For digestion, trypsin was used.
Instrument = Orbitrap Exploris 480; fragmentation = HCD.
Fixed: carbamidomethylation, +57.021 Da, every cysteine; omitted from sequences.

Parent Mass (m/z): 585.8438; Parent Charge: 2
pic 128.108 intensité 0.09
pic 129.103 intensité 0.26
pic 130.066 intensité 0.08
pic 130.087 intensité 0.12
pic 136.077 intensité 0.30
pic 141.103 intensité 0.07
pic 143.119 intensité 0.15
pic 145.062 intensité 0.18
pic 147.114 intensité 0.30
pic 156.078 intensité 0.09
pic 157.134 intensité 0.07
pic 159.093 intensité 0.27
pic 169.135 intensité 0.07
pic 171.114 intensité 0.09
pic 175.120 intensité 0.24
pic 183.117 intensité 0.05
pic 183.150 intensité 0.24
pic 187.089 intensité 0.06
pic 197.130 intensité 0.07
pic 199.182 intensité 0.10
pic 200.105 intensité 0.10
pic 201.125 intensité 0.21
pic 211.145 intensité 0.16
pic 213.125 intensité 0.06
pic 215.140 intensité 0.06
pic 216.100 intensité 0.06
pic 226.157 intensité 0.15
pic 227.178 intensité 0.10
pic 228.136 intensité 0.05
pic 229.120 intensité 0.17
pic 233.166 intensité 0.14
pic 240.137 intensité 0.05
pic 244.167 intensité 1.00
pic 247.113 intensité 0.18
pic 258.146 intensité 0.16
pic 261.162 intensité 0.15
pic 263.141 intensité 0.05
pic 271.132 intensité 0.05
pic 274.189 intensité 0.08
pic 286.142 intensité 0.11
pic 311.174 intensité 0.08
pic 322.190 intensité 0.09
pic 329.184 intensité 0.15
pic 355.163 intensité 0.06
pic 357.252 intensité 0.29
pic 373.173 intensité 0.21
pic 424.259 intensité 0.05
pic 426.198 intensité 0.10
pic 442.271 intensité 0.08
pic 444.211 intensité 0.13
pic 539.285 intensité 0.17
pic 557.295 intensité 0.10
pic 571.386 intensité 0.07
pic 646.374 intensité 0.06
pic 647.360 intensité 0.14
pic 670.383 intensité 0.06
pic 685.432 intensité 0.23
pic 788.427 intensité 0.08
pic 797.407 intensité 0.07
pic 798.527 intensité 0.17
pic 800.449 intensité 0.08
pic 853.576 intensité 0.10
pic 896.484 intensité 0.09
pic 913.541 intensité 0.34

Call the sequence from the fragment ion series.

The precursor appears at m/z 585.8438 with charge 2+; its neutral mass is 1169.673 Da.

y series (read from the C-terminus; start 19.018, water plus a proton):
y1 147.114: +128.096 = K
y2 244.167: +97.053 = P
y3 357.252: +113.085 = L/I
y5 571.386: +214.134 = a gap that may be L/I + T (this step gives no order)
y6 685.432: +114.046 = N
y8 913.541: +228.109 = a gap that may be D + L/I, or E + V, or M + P (this step gives no order)
What is left from the last y ion to MH+: 257.14 = a gap that may be E + K, or R + T (this step gives no order)

The b series is read from the N-terminus and starts from a proton (1.007):
b2 145.062: +144.055 = a gap that may be G + S (this step gives no order)
b3 258.146: +113.084 = L/I
b4 373.173: +115.027 = D

Joining the ladders at b 373.173 and y 685.432: 113.08 = L/I

The steps fix <gap 144.055>LDLN<gap 214.134>LPK, where a mass stands for residues that they leave open. Any L could be I.

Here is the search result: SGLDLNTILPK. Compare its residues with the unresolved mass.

- SG: calculated 144.053, observed 144.055
- TI: calculated 214.132, observed 214.134
Total: 1169.666 Da calculated, 1169.673 Da from the precursor.

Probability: 99%
Assignments: y_1 at 147.11, y_2 at 244.17, y_3 at 357.25, y_5 at 571.39, y_6 at 685.43, y_8 at 913.54, b_2 at 145.06, b_3 at 258.15, b_4 at 373.17, y_1-H2O at 129.10, y_1-NH3 at 130.09, y_2-H2O at 226.16, b_3-H2O at 240.14, b_4-H2O at 355.16, b_8-NH3 at 797.41, int GLD at 286.14, int LNT-H2O at 311.17, int LNT at 329.18, int LNTI at 442.27, int DLNT at 444.21